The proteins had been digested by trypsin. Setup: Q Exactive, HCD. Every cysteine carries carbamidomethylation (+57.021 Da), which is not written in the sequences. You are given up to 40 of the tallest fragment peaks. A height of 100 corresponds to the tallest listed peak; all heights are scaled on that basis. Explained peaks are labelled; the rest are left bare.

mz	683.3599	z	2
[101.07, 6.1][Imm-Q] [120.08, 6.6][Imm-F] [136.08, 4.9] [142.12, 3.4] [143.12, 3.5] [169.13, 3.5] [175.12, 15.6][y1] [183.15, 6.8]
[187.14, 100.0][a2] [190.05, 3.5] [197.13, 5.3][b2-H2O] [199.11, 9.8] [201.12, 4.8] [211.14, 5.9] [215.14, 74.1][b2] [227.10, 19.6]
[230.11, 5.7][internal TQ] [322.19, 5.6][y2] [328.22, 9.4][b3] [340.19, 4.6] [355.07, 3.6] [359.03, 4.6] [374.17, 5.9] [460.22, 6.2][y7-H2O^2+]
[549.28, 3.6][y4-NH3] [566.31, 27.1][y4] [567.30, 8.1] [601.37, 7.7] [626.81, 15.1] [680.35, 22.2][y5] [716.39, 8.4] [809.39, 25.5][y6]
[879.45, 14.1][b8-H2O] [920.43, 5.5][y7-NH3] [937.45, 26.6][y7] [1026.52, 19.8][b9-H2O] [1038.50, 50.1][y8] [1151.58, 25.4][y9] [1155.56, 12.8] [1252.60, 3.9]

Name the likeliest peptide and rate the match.
TLLTQENPFFR
Estimated confidence: firm

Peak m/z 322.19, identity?
Peak at m/z 322.19, assigned y2: the last 2 residues (FR), charge 1+.

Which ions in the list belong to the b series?
b2 and b3.

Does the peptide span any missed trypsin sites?
No missed cleavages.

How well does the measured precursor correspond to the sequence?
A theoretical m/z of 683.3617 puts the error at -2.6 ppm.